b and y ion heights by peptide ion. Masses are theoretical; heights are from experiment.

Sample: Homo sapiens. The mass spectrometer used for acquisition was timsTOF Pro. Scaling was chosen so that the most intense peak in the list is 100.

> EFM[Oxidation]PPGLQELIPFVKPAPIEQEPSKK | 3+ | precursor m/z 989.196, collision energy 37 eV
277.118	34	b2+
424.154	84	b3+
459.293	41	y4+
521.206	48	b4+
528.290	70	y9++
588.335	53	y5+
612.335	88	y11++
676.383	36	y12++
716.394	73	y6+
725.917	56	y13++
788.365	77	b7+
847.977	100	y15++
904.519	78	y16++
916.423	86	b8+
961.062	70	y17++
1025.583	75	y18++
1055.573	40	y9+
1146.154	73	y20++
1158.550	36	b10+
1174.665	45	y21++
1189.627	15	b21++
1223.191	56	y22++
1223.663	40	y11+
1271.634	16	b11+
1271.718	99	y23++
1346.191	78	b24++

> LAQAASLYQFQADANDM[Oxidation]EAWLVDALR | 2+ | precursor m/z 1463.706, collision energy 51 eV
455.261	31	b5+
474.267	72	y4+
573.336	100	y5+
655.377	49	b7+
686.420	82	y6+
872.499	93	y7+
943.536	49	y8+
946.499	69	b9+
1093.568	19	b10+
1221.626	37	b11+
1292.663	60	b12+
1334.641	73	y11+
1634.748	39	y14+

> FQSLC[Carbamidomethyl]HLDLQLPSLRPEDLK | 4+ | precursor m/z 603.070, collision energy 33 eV
260.197	89	y2+
276.134	74	b2+
363.166	51	b3+
379.214	31	y6++
387.174	26	b6++
476.250	37	b4+
501.229	60	b8++
527.798	72	y9++
584.340	91	y10++
601.319	53	y5+
648.370	28	y11++
678.342	47	b11++
704.912	69	y12++
726.869	30	b12++
762.425	58	y13++
886.424	54	b7+
953.504	19	b16++
957.536	21	y8+
967.512	43	y16++
1054.589	100	y9+
1075.539	45	b18++
1242.594	26	b10+

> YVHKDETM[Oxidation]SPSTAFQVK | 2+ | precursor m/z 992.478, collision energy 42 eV
400.198	31	b3+
521.308	69	y4+
528.293	71	b4+
643.320	59	b5+
693.393	61	y6+
772.362	100	b6+
873.410	33	b7+
877.478	66	y8+
964.510	29	y9+
1020.445	99	b8+
1291.562	64	b11+
1341.635	40	y12+
1584.757	16	y14+

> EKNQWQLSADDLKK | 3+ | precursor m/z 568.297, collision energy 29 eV
275.208	81	y2+
372.188	28	b3+
388.292	85	y3+
388.711	100	y7++
445.253	63	y8++
500.246	48	b4+
503.319	80	y4+
618.346	56	y5+
689.383	59	y6+
723.373	62	y12++
776.415	84	y7+
787.420	74	y13++
814.384	31	b6+
889.499	83	y8+
927.468	62	b7+
1017.557	94	y9+

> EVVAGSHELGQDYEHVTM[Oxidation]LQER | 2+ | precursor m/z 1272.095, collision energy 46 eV
545.304	31	y4+
692.340	91	y5+
793.387	84	y6+
809.379	29	b8+
922.463	100	b9+
1222.570	40	b12+
1321.620	65	y10+